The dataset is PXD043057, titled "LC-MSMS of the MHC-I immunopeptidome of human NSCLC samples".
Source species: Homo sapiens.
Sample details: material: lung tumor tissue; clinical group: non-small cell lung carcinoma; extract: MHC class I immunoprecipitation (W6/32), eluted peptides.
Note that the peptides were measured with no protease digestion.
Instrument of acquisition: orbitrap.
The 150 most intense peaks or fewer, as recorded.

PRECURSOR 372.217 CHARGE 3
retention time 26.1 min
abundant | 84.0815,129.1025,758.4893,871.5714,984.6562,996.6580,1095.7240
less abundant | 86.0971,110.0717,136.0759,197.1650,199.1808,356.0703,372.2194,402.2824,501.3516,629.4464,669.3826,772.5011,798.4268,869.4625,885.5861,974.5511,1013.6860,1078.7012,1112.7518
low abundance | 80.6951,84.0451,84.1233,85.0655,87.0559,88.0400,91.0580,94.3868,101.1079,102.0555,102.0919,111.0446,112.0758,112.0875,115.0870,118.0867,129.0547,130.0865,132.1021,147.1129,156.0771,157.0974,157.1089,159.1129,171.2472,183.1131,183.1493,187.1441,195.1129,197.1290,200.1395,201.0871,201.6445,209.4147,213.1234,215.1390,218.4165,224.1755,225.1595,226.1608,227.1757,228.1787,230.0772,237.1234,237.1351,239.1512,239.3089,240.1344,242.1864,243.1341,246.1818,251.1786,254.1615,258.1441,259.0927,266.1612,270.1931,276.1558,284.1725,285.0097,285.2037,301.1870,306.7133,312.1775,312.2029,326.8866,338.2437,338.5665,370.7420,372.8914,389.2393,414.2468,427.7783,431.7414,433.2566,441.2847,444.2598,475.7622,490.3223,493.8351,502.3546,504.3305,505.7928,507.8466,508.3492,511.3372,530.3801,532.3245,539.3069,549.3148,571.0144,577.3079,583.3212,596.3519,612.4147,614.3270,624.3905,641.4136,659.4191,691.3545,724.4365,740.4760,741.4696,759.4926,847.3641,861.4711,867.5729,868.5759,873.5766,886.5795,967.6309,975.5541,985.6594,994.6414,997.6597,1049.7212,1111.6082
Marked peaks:
m/z 84.0451: Imm-E-H2O
m/z 84.0815: Imm-K-NH3
m/z 86.0971: Imm-L/I
m/z 101.1079: Imm-K
m/z 102.0555: Imm-E
m/z 110.0717: Imm-H
m/z 112.0875: Imm-R-NH3
m/z 129.1025: y1-H2O
m/z 130.0865: y1-NH3
m/z 136.0759: Imm-Y
m/z 147.1129: y1
m/z 159.1129: y3^2
m/z 246.1818: y2
m/z 270.1931: b2
m/z 372.2194: prec^3
m/z 433.2566: b3
m/z 475.7622: b8-H2O^2
m/z 504.3305: a4
m/z 532.3245: b4
m/z 583.3212: y5
m/z 669.3826: b5
m/z 798.4268: b6
m/z 869.4625: b7
Best match: RLYVHEAVK
Probability: 0.90
Mods: none
Calculated mass: 1113.6295 Da
Intensity explained: 30%
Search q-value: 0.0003
Organism: Homo sapiens
Looks chimeric with: KLLEKVRKV (3+, m/z 371.59): y1 118.0867, b2 242.1864, y3 402.2824, y4 501.3516, y5 629.4464, y6 758.4893, b7 867.5729, y7 871.5714, y8 984.6562